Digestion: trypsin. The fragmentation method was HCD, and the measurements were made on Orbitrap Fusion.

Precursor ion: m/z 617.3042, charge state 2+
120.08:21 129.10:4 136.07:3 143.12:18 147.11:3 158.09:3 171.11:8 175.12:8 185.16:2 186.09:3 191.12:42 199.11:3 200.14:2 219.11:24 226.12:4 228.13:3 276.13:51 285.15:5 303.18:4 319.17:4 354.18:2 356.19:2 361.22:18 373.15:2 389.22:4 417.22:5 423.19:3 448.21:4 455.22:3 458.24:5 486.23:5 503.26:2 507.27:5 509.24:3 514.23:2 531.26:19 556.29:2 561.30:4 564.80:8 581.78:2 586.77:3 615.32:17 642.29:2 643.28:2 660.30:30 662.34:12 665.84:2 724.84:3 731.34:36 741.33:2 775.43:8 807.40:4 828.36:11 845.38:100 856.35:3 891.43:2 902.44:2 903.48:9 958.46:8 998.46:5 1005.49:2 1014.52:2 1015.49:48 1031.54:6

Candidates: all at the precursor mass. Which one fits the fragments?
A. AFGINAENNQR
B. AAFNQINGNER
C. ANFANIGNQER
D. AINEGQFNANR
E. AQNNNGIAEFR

A (AFGINAENNQR). b and y ions with a match: 15 for A, 2 for B, 3 for C, 2 for D and 2 for E.

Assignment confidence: 0.99
Ions assigned:
120.08: immonium F
143.12: GI-CO internal
158.09: y1-NH3
171.11: GI internal
175.12: y1
186.09: NA internal
191.12: a2
200.14: IN-CO internal
219.11: b2
228.13: IN internal
276.13: b3
285.15: GIN internal
303.18: y2
356.19: GINA internal
361.22: a4
389.22: b4
417.22: y3
423.19: y7++
486.23: b5-NH3
503.26: b5
514.23: y4-NH3
531.26: y4
556.29: b6-H2O
581.78: y10++
642.29: y5-H2O
643.28: y5-NH3
660.30: y5
731.34: y6
828.36: y7-NH3
845.38: y7
958.46: y8
998.46: y9-NH3
1015.49: y9